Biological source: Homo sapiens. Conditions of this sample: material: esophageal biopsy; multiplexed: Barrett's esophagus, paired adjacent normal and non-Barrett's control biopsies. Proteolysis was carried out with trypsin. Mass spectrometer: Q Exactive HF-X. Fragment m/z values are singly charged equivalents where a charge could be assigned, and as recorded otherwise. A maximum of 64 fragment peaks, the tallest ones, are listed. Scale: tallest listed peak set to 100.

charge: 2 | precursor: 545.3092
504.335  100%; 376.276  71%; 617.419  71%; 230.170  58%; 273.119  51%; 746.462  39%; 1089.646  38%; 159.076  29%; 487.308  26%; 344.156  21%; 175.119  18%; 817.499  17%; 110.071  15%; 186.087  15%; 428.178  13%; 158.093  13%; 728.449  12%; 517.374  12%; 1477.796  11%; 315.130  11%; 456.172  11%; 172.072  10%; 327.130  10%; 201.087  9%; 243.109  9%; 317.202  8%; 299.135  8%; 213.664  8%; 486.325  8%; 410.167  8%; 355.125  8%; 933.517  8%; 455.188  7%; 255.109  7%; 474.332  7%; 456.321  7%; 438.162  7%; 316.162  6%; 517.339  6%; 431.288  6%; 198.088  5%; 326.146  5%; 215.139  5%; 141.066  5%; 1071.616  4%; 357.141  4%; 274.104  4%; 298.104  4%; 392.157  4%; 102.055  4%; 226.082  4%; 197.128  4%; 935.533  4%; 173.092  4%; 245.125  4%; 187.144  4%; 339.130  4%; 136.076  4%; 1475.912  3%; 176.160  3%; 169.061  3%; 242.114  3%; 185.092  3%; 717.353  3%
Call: TGNAEIQK[TMT6plex]
Reliability: 0.99
Alternatives: n/a
PTMs: a TMT 6/10/11-plex tag on K8; Calculated mass: 1088.6029 Da; Precursor mass error: +0.9 ppm; Bonds covered: 6 of 7; Organism: Homo sapiens
Fragment matches: 102.055 (imm E), 141.066 (b2-H2O), 158.093 (internal-NA-CO), 159.076 (b2), 172.072 (internal-GN), 173.092 (internal-AE-CO), 186.087 (internal-NA), 201.087 (internal-AE), 230.170 (tag ion), 243.109 (internal-GNA), 245.125 (a3), 255.109 (b3-H2O), 273.119 (b3), 315.130 (internal-NAE), 316.162 (a4), 326.146 (b4-H2O), 327.130 (b4-NH3), 344.156 (b4), 376.276 (y1), 455.188 (b5-H2O), 456.172 (b5-NH3), 486.325 (y2-H2O), 487.308 (y2-NH3), 504.335 (y2), 617.419 (y3), 728.449 (y4-H2O), 746.462 (y4), 817.499 (y5)